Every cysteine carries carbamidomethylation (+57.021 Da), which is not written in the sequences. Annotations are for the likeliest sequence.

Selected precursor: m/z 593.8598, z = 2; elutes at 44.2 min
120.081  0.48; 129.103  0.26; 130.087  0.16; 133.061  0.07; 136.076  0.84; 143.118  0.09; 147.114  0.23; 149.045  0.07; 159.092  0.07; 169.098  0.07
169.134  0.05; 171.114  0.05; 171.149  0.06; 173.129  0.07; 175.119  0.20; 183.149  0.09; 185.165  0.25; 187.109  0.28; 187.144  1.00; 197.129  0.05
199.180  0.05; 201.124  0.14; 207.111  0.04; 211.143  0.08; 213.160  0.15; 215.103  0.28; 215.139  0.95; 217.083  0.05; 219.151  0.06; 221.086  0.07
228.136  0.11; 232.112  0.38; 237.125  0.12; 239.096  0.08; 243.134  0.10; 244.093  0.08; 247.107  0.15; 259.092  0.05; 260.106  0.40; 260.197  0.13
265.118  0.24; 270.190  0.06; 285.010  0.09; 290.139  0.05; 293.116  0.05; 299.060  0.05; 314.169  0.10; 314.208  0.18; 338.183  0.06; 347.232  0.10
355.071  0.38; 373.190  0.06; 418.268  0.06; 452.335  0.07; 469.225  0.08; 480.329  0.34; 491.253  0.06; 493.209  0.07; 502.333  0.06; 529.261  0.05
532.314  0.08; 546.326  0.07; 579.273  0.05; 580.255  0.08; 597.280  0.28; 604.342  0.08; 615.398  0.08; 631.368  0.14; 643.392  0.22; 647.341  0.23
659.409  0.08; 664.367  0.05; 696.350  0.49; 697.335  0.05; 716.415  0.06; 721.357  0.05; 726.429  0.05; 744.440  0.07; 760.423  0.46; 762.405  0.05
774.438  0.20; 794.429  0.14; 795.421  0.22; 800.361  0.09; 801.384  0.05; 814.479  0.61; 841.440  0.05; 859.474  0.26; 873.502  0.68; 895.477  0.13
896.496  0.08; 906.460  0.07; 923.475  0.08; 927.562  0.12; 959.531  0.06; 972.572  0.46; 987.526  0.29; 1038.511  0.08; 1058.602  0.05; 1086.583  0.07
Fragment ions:
- y1 +K, 147.114
- y2 +I, 260.197
- y3 +S, 347.232
- y4 +A, 418.268
- y5 +N, 532.314
- y6 +D, 647.341
- y7 +L, 760.423
- y8 +L, 873.502
- y9 +V, 972.572
- b2 +TL, 215.139
- b3 +V, 314.208
- y1-H2O, 129.103
- y1-NH3, 130.087
- b2-H2O, 197.129
- a2, 187.144
Top candidate: TLVLLDNASIK
Estimated probability: 0.99
Chemical formula: C53H95N13O17
Calculated mass: 1185.6969 Da
Precursor error: +6.9 ppm
Bond coverage: 9 of 10
Precursor neutral mass: 1185.705 Da
Order not fixed by the main ion series: T1-L2

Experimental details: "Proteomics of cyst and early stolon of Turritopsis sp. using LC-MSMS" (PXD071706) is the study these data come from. The sample: organism: Turritopsis sp; material: early stolon; treatment: mechanical injury. Digested with trypsin. Precursors were fragmented using HCD; instrument: LTQ Orbitrap.